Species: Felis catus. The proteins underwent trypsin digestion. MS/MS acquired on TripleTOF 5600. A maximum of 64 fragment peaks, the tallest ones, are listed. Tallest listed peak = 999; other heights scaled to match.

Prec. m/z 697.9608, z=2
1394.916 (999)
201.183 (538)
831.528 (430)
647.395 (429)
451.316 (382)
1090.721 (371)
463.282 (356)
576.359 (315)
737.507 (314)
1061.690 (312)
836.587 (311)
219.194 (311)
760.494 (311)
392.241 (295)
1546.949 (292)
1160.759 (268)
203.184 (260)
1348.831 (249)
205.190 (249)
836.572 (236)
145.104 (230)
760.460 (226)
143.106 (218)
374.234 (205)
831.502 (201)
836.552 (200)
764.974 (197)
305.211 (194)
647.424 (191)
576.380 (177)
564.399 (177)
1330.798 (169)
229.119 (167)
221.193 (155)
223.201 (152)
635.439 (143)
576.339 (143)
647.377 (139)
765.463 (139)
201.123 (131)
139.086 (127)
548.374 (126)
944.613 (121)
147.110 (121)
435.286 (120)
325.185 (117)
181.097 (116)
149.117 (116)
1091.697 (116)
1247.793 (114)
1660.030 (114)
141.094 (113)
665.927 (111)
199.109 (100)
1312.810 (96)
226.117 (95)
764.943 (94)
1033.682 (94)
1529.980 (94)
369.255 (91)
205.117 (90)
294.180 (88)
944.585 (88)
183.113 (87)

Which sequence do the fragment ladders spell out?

The precursor is at m/z 697.9608, its charge is 2+, and its neutral mass is 1393.907 Da.

From a start of water plus a proton (19.018), the y ions read from the C-terminal end:
y1 451.316: +432.298 = K(+304.21)
y2 564.399: +113.083 = L/I
y3 635.439: +71.040 = A
Gap from the last y ion to MH+: 759.48 = an open gap

Reading the b ions from the N-terminus, with a proton (1.007) as the start:
b1 392.241: +391.234 = S with the terminal +304.21
b2 463.282: +71.041 = A
b3 576.359: +113.077 = L/I
b4 647.395: +71.036 = A
b5 760.494: +113.099 = L/I
b6 831.528: +71.034 = A
b7 944.613: +113.085 = L/I
MH+ - H2O - last b ion: 432.29 = K(+304.21)

Result: (itraq8)-SALALAIK(itraq8), 1393.912 Da (calculated). The ladders do not distinguish L from I.

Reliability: 99%
Fragment assignments: y1 451.32, y2 564.40, y3 635.44, b1 392.24, b2 463.28, b3 576.36, b4 647.40, b5 760.49, b6 831.53, b7 944.61, a2 435.29, a3 548.37, precursor 1394.92, cleaved tag 305.21